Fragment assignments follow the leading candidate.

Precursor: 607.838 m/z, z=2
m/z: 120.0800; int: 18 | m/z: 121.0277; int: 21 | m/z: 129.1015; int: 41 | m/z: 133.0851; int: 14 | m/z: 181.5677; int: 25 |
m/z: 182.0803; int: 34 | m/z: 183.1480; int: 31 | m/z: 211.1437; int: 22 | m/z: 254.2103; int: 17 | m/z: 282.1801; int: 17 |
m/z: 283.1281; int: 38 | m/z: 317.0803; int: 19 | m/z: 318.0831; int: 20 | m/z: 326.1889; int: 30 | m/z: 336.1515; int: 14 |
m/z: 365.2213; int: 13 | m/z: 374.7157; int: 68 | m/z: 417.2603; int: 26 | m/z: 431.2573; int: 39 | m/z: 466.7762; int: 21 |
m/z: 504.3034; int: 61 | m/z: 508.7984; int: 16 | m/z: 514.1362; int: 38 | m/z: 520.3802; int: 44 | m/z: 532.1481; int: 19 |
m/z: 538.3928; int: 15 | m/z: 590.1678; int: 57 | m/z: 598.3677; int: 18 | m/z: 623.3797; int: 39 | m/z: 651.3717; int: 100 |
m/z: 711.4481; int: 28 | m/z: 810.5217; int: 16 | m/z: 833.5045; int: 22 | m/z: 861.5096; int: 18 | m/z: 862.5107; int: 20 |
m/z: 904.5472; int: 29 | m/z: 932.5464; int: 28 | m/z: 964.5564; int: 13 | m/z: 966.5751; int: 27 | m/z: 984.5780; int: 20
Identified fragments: 182.0803 (y1 +Y), 283.1281 (y2 +T), 504.3034 (b4), 651.3717 (b5 +F), 326.1889 (b5^2), 374.7157 (b6^2 +P), 861.5096 (b7 +L), 431.2573 (b7^2), 932.5464 (b8 +A), 466.7762 (b8^2), 336.1515 (y3-H2O), 623.3797 (a5), 904.5472 (a8), 183.1480 (int PL-CO), 211.1437 (int PL), 282.1801 (int PLA), 120.0800 (imm(F))
Proposed peptides:
1) PRIHFPLATY (almost certain, 99%)
PTMs: none; Elemental formula: C59H87N15O13; Intensity explained: 52%; Cleavages seen: 6 of 9

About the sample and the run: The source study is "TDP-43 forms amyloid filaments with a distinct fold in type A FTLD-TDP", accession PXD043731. The sample originates from Homo sapiens. Proteolysis: chymotrypsin. Spectra were recorded on Orbitrap Eclipse using HCD fragmentation.